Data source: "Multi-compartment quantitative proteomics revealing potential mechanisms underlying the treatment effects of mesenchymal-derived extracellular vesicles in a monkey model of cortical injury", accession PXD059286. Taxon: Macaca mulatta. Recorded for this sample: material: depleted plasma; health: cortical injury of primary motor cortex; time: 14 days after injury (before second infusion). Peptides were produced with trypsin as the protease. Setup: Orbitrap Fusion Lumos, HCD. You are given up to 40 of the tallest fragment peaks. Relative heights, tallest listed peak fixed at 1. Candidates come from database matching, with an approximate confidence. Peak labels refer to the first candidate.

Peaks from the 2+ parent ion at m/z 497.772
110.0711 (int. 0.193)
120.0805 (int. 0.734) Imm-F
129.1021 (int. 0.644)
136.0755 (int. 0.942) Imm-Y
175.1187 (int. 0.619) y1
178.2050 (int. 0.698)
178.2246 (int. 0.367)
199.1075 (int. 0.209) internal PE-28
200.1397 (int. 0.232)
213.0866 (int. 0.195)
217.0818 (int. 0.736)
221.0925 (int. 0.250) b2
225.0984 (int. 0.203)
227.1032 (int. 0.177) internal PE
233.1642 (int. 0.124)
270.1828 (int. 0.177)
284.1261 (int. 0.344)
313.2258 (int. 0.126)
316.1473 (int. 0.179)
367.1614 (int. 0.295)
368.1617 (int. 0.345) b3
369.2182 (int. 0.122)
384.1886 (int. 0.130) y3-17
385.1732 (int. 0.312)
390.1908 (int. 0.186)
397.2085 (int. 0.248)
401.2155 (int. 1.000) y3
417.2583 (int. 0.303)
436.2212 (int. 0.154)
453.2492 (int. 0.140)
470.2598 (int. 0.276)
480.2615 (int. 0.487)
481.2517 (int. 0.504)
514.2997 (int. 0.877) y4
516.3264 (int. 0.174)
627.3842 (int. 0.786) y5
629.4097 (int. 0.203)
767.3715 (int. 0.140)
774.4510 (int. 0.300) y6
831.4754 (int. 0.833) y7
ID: YGFLLPER (99%)
Theoretical neutral mass: 993.5284 Da
Matched intensity: 48%
Cleavages seen: 6 of 7
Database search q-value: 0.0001
Measured neutral mass: 993.529 Da
Residues whose order the peaks leave open: P6-E7